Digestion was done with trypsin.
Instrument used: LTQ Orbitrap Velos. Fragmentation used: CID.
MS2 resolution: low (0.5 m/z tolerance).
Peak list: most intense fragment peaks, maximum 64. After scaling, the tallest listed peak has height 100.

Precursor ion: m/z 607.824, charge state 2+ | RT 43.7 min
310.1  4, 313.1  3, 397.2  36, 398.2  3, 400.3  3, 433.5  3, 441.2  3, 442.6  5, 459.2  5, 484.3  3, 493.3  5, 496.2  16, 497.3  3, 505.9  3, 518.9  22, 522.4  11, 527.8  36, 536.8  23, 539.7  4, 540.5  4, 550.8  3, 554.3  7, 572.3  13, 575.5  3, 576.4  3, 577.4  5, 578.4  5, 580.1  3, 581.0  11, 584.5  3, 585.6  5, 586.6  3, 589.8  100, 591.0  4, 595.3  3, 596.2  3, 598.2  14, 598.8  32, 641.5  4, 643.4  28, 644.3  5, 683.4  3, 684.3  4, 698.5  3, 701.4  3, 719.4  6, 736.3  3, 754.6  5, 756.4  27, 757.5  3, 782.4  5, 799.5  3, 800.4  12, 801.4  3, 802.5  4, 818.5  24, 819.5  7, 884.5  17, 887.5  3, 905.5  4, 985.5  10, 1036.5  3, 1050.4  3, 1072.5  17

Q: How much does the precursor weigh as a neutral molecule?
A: The m/z less the proton mass (1.00728), all multiplied by 2, is 1213.633 Da.

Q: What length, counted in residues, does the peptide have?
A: The peptide is 11 residues long.

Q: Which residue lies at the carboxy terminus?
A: Residue: lysine (K).

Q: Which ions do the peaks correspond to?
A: 310.1 is y2+ +YK | 397.2 is y3+ +S | 496.2 is y4+ +V | 643.4 is y5+ +F | 756.4 is y6+ +L | 884.5 is y7+ +Q | 985.5 is y8+ +T | 1072.5 is y9+ +S | 536.8 is y9++ | 459.2 is b5+ | 572.3 is b6+ +L | 719.4 is b7+ +F | 818.5 is b8+ +V | 905.5 is b9+ +S | 527.8 is y9-H2O++ | 313.1 is b4-H2O+ | 441.2 is b5-H2O+ | 554.3 is b6-H2O+ | 701.4 is b7-H2O+ | 800.4 is b8-H2O+ | 887.5 is b9-H2O+ | 1050.4 is b10-H2O+ | 598.8 is prec-H2O++ | 398.2 is y3+ M+1 | 497.3 is y4+ M+1 | 644.3 is y5+ M+1 | 757.5 is y6+ M+1 | 819.5 is b8+ M+1

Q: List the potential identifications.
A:
  AASTQLFVSYK	0.99

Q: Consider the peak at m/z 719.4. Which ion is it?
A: For m/z 719.4, the assignment is b7+: the first 7 residues (AASTQLF), charge 1+.

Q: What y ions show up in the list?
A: y2, y3, y4, y5, y6, y7, y8 and y9.

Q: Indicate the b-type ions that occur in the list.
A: b5, b6, b7, b8 and b9.